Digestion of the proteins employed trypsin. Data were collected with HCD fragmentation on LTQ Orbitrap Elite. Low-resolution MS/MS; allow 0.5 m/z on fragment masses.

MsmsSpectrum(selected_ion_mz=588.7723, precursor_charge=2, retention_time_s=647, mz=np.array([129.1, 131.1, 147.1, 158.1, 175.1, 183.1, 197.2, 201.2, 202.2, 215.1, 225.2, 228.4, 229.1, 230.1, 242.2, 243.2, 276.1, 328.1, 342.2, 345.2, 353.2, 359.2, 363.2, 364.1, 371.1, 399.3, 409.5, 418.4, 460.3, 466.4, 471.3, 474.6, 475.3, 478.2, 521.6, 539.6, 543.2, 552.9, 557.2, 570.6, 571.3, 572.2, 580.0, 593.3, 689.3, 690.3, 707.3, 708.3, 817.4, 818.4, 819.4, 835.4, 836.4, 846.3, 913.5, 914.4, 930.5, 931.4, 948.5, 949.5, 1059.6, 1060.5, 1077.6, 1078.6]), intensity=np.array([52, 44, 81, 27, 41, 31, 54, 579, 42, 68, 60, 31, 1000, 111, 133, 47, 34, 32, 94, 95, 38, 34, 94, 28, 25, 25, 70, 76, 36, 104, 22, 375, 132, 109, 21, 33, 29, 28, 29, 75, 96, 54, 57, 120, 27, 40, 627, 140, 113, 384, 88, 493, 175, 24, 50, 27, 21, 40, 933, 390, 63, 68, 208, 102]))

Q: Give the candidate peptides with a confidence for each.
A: VEIQNDDSEK (confidence 0.99)

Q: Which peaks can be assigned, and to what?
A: y1-H2O at 129.1, y1 at 147.1, a2 at 201.2, b2 at 229.1, y2 at 276.1, b3 at 342.2, y3-H2O or y6-H2O^2 at 345.2, y3 at 363.2, y3 M+1 at 364.1, y4-H2O at 460.3, y8^2 at 474.6, y4 at 478.2, y5 at 593.3, y6-H2O at 689.3, y6-NH3 at 690.3, y6 at 707.3, y6 M+1 at 708.3, y7-H2O at 817.4, y7-NH3 at 818.4, y7-NH3 M+1 at 819.4, y7 at 835.4, y7 M+1 at 836.4, y8-H2O at 930.5, y8-NH3 at 931.4, y8 at 948.5, y8 M+1 at 949.5, y9-H2O at 1059.6, y9-NH3 at 1060.5, y9 at 1077.6, y9 M+1 at 1078.6

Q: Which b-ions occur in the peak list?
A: b2 and b3.

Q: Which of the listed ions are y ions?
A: y1, y2, y3, y4, y5, y6, y7, y8 and y9.

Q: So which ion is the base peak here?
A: At m/z 229.1: b2, corresponding to the first 2 residues (VE), charge 1+.